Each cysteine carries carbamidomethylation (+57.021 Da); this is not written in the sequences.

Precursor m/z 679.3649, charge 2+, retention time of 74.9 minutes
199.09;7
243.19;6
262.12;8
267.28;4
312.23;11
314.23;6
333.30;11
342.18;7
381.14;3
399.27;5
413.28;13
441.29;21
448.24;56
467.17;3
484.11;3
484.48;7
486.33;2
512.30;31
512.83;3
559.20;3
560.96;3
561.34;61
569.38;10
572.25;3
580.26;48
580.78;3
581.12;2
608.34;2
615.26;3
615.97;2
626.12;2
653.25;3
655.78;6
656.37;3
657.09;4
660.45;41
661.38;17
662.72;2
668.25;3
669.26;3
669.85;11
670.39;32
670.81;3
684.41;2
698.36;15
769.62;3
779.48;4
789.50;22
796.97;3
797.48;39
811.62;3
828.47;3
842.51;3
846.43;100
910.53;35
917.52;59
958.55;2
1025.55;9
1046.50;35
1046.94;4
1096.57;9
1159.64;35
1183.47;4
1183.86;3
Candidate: VVLEAGEVIDASR
Estimated confidence: firm
Theoretical neutral mass: 1356.7249 Da | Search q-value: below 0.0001 | Species: Prymnesium parvum | Neutral mass: 1356.715 Da | Residues the ladder does not order: S12-R13
Identified fragments: 199.09 [b2] | 262.12 [y2] | 312.23 [b3] | 333.30 [y3] | 413.28 [a4] | 441.29 [b4] | 448.24 [y4] | 484.48 [a5] | 512.30 [b5] | 561.34 [y5] | 569.38 [b6] | 580.26 [y11(2+)] | 660.45 [y6] | 661.38 [y6 iso1] | 670.39 [precursor-18(2+)] | 698.36 [b7] | 779.48 [b8-18] | 789.50 [y7] | 797.48 [b8] | 828.47 [y8-18] | 846.43 [y8] | 910.53 [b9] | 917.52 [y9] | 1025.55 [b10] | 1046.50 [y10] | 1096.57 [b11] | 1159.64 [y11]

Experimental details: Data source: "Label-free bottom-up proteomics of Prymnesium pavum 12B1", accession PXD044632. Sample organism: Prymnesium parvum. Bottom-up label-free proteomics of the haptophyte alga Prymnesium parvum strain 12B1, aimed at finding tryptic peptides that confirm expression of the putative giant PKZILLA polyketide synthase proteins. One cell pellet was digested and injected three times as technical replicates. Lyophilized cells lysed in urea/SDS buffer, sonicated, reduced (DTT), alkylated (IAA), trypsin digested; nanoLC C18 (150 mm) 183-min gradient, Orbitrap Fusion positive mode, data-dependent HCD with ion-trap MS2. Conditions of this sample: strain: 12B1; material: lyophilized cell pellet; extract: tryptic peptides (urea/SDS lysate). The enzyme used for digestion was trypsin. The mass spectrometer used was Orbitrap Fusion, with CID as the fragmentation method. Low-resolution MS/MS; allow 0.5 m/z on fragment masses.